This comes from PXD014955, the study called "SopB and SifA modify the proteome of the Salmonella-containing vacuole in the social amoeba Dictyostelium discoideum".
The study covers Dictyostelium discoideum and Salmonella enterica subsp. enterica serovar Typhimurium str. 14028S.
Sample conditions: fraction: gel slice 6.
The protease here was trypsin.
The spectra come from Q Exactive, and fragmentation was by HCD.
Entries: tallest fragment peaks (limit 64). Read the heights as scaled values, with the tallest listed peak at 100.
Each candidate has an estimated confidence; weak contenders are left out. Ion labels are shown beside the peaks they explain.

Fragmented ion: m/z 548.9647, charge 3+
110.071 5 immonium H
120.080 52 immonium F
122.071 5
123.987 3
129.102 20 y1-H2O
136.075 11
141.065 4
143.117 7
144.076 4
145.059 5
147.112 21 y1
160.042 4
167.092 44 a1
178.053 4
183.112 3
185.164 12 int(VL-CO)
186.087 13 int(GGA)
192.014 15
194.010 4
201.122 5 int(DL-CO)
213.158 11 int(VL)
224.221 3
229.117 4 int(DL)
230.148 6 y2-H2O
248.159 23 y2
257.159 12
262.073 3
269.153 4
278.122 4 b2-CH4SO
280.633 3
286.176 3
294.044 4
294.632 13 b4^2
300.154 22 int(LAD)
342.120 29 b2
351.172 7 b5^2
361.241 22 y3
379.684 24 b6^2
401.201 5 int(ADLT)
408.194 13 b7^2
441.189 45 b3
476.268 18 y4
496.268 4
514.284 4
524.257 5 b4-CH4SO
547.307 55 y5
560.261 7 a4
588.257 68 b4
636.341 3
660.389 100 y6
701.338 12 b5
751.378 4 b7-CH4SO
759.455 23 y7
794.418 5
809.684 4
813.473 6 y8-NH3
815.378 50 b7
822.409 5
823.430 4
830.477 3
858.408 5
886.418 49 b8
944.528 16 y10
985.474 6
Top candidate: (+57.02)-HM(+15.99)VFLGGAVLADLTK - tentative; alternatively H(+57.02)M(+15.99)VFLGGAVLADLTK - doubtful
Organism: Dictyostelium discoideum